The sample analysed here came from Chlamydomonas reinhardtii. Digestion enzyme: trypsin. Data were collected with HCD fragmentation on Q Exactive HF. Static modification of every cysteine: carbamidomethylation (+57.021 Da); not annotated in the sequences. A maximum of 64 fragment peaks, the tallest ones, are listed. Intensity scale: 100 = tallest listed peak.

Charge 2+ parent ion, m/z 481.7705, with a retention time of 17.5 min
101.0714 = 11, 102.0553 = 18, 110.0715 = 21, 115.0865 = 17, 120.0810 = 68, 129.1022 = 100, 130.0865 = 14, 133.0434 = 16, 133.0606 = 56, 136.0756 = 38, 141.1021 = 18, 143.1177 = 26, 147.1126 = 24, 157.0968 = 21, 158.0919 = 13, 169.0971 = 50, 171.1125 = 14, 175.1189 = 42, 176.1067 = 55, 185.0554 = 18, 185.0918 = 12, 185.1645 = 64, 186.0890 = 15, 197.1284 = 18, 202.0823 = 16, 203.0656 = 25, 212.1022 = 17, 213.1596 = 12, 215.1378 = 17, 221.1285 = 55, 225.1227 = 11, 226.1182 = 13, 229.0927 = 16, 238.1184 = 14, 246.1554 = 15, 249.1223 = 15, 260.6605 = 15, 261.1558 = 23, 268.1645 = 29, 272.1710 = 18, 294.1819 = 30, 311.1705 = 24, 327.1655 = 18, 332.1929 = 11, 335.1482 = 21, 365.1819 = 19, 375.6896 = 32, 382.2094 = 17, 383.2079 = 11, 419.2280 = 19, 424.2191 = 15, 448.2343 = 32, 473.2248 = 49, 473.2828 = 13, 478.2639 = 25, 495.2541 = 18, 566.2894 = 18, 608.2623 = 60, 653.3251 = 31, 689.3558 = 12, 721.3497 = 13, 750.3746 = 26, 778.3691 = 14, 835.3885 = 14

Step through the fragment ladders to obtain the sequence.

Neutral mass 961.526 Da (precursor m/z 481.7705, 2+).

y series, C-terminal residue first, counted from water plus a proton (19.018):
y1 147.1126: +128.0948 = K
y2 261.1558: +114.0432 = N
y3 424.2191: +163.0633 = Y
y4 495.2541: +71.0350 = A
y5 566.2894: +71.0353 = A
y6 653.3251: +87.0357 = S
y7 750.3746: +97.0495 = P
Beyond the last y ion, up to the whole peptide (MH+): 212.16 = tentatively L/I + V, order unknown

What the steps support is [212.16]PSAAYNK; they leave the rest open.

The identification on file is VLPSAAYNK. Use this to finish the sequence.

The gap of 212.16 is VL, calculated 212.152.
Peptide mass: 961.523 Da (calculated).

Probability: 0.99
Assignments:
- y1-H2O, 129.1022
- a2, 185.1645
- imm(Y), 136.0756
- y7^2+, 375.6896
- y6, 653.3251
- y7, 750.3746
- y1, 147.1126
- y2, 261.1558
- y4, 495.2541
- y6^2+, 327.1655
- y5, 566.2894
- y3, 424.2191
- y1-NH3, 130.0865
- b2, 213.1596